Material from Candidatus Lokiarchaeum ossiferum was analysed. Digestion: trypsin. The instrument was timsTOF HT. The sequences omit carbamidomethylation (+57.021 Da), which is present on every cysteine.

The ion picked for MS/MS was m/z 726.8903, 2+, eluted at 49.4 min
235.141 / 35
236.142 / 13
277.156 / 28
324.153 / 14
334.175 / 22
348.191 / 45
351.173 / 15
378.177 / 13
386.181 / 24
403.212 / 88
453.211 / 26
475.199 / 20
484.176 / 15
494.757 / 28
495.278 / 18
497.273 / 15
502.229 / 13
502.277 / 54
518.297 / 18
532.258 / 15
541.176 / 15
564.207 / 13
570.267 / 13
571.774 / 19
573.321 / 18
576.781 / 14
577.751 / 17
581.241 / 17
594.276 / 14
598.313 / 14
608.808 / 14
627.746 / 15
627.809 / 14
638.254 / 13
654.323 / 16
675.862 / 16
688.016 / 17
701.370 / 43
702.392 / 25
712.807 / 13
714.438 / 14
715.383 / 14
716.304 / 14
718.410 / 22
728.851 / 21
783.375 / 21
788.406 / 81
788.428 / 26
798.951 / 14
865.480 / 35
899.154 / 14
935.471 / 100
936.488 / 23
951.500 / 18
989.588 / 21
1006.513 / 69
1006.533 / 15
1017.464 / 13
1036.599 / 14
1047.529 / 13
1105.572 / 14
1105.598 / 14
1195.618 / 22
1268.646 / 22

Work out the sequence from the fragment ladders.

Neutral mass 1451.766 Da (precursor m/z 726.8903, 2+).

y series, C-terminal end first, starting from the mass of water plus a proton (19.018):
y(n) 403.212: +384.194 = an unassigned stretch
y(n) 502.277: +99.065 = V
y(n) 573.321: +71.044 = A
y(n) 701.370: +128.049 = Q
y(n) 788.406: +87.036 = S
y(n) 935.471: +147.065 = F
y(n) 1006.513: +71.042 = A
y(n) 1105.572: +99.059 = V
y(n) 1268.646: +163.074 = Y
MH+ - last y ion: 184.13 = a mass that would fit A + L/I

b ladder, read from the N-terminal end, beginning with a proton (1.007):
b(n) 348.191: +347.184 = an unassigned stretch
b(n) 518.297: +170.106 = a mass that would fit A + V, or G + L/I
b(n) 951.500: +433.203 = an unassigned stretch

From these steps alone: [184.13]YVAFSQAV[384.194].

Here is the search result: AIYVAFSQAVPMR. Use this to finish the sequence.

The gap of 184.13 is AI, calculated 184.121.
The gap of 384.194 is PMR, calculated 384.194.
Peptide mass: 1451.760 Da (calculated).

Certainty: 99%
Peak identities: 935.47 (y8) | 403.21 (y3) | 788.41 (y7) | 1006.51 (y9) | 502.28 (y4) | 348.19 (b3) | 701.37 (y6) | 277.16 (int(IY)) | 494.76 (y9-H2O++) | 386.18 (y3-NH3) | 334.18 (int(YVA)) | 1268.65 (y11) | 573.32 (y5) | 951.50 (b9) | 518.30 (b5) | 1105.57 (y10)